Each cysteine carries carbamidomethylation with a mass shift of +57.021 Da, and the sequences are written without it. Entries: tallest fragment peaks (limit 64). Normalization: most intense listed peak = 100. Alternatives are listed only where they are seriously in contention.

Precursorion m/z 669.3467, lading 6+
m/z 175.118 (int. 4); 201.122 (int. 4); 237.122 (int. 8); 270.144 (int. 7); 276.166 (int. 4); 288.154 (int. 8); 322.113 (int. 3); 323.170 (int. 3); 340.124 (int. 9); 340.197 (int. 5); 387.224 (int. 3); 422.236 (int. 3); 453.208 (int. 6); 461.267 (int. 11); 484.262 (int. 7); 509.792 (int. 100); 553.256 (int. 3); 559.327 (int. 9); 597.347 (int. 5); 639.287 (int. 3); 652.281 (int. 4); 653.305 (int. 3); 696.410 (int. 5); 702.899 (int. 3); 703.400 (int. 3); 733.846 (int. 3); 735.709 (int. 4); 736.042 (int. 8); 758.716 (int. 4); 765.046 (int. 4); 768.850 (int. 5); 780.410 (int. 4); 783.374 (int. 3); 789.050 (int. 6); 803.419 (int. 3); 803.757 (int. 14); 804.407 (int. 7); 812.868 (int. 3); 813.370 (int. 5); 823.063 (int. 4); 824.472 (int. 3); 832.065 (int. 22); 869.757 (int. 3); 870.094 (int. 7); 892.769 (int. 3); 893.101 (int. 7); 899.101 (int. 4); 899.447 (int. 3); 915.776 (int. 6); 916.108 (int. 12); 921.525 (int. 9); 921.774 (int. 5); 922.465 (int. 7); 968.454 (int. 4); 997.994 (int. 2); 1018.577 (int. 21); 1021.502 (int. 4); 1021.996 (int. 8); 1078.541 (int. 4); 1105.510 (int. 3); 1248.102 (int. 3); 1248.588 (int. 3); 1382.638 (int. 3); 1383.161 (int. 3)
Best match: DSHIWSIEHPTYSALTRPLCELSSLVPPQVLATHR 0.99
Chemical formula: C179H280N50O53S; Mass error: -2.7 ppm; Intensity explained: 68%; Backbone bonds with an ion: 19 of 34; Observed mass: 4010.037 Da; Order not shown by the fragments: D1-H3, S6-E8, P10-A14, L15-R17, P18-L19, S23-L25, A32-H34
Interpreted peaks: 175.118: y1, 201.122: internal SI, 270.144: internal LSS-H2O, 288.154: internal LSS, 322.113: b3-H2O, 323.170: internal PPQ, 340.124: b3, 340.197: y9^3, 387.224: internal SSLV, 422.236: internal VPPQ, 453.208: b4, 461.267: y8^2, 484.262: y4, 509.792: y9^2, 553.256: b9^2, 559.327: y10^2, 597.347: y5, 639.287: b5, 696.410: y6, 702.899: y13^2, 703.400: y13^2 M+1, 735.709: b19^3, 736.042: b19^3 M+1, 789.050: b20^3, 812.868: b14^2, 813.370: b14^2 M+1, 824.472: y7, 832.065: b21^3, 869.757: b22^3, 870.094: b22^3 M+1, 921.525: y8, 968.454: b8, 997.994: b17^2, 1018.577: y9, 1105.510: b9

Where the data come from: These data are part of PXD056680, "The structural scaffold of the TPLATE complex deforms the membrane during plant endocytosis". Species sampled: Arabidopsis thaliana. The study determines the structure and flexibility of the plant TPLATE endocytic complex by integrative structural approaches including crosslinking mass spectrometry. Proteins were proteolysed with trypsin.